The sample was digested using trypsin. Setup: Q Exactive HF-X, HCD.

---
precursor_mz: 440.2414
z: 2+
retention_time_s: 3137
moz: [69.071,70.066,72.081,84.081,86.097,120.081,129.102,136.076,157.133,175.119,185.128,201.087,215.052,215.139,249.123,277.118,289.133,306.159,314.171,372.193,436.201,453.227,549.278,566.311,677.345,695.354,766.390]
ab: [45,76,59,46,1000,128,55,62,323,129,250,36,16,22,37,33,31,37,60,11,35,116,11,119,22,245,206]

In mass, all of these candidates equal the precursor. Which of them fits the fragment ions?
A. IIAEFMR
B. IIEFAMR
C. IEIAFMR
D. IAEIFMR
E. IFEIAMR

The answer is IAEIFMR, option D.

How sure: very high, 99%
Ion assignments: 175.119: y(1), 306.159: y(2), 453.227: y(3), 566.311: y(4), 695.354: y(5), 766.390: y(6), 185.128: b(2), 314.171: b(3), 289.133: y(2)-17, 436.201: y(3)-17, 677.345: y(5)-18, 157.133: a(2), 201.087: internal AE, 86.097: imm(L/I), 120.081: imm(F)